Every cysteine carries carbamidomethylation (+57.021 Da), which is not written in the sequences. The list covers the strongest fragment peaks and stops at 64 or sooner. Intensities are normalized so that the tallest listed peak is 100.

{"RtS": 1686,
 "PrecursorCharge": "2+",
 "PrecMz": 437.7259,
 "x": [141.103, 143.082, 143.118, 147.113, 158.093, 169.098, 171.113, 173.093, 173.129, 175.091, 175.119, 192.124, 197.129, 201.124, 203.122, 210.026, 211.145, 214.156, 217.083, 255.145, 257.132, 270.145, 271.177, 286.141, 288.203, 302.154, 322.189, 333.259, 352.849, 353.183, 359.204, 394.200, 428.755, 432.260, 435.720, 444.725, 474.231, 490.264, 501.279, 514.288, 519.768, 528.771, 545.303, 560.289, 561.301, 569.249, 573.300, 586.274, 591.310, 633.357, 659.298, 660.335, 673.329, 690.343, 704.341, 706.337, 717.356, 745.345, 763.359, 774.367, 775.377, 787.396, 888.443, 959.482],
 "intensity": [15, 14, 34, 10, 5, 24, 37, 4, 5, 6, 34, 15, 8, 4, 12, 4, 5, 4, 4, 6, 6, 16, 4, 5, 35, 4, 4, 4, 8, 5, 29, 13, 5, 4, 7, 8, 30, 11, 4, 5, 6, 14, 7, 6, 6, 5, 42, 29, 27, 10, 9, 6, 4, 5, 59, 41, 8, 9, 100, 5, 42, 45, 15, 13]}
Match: VAMVDSPR
How sure: 99%
Also possible: none in contention
Chemical formula: C36H63N11O12S; Share of listed intensity explained: 33%; Cleavages seen: 6 of 7; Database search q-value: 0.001; Source protein: Uncharacterized protein (CHLRE_06g292100v5, A0A2K3DQC4); Residues: 242-249; Protein's organism: Chlamydomonas reinhardtii; Precursor neutral mass: 873.437 Da; Stretches of unproven order: S6-P7
Fragment assignments: 143.118 (a2), 158.093 (y1-NH3), 171.113 (b2), 175.119 (y1), 255.145 (y2-NH3), 302.154 (b3), 359.204 (y3), 474.231 (y4), 573.300 (y5), 704.341 (y6), 775.377 (y7)
Probably mixed in: AALPATPEEERK/3 at m/z 437.90, with 143.082 (b2), 147.113 (y1), 432.260 (y3), 561.301 (y4), 690.343 (y5), 787.396 (y6), 888.443 (y7), 959.482 (y8)

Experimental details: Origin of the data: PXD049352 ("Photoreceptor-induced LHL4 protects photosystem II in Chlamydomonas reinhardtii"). Sample source (organism): Chlamydomonas reinhardtii. Mildly lysed cells crosslinked with DMTMM, thylakoids purified and separated by BN-PAGE; LHL4 bands excised, re-crosslinked, in-gel digested; 180 min LC gradient, Orbitrap Exploris 480, stepped HCD, charge 3-8. Peptides were generated by digestion with trypsin. Acquired on Orbitrap Exploris 480.